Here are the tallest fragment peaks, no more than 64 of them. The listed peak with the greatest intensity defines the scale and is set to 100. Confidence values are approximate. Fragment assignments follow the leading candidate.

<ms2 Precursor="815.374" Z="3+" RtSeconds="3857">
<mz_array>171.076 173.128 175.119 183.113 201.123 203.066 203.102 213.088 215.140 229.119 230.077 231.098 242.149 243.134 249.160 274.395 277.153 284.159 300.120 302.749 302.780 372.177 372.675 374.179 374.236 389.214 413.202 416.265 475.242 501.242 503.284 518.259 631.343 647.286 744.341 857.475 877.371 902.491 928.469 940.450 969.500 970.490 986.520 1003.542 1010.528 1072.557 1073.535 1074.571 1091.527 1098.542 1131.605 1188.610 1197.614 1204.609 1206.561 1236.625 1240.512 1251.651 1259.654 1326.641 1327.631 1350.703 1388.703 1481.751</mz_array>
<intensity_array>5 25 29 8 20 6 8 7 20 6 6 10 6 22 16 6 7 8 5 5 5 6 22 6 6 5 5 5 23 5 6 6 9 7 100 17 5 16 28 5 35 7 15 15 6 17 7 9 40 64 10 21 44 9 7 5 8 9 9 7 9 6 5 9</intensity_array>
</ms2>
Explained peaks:
m/z 744.341: y(6)
m/z 1091.527: y(9)
m/z 175.119: y(1)
m/z 928.469: y(8)
m/z 475.242: y(3)
m/z 372.675: y(6)^2
m/z 1204.609: y(10)
m/z 1240.512: b(11)
m/z 647.286: y(5)
m/z 203.066: b(2)
Top candidate: SDGSTELYQC[Carbamidomethyl]VIYLAPGDYHR, 90%
Chemical formula: C107H158N28O36S
Share of listed intensity explained: 31%
Bonds covered: 8 of 20
Precursor neutral mass: 2443.100 Da

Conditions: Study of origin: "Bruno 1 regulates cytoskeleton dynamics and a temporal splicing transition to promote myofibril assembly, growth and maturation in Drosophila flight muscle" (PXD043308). Sample from Drosophila melanogaster. Sample details: material: flight muscle. Proteolytic enzyme: trypsin. Fragmentation: HCD; instrument: Q Exactive HF.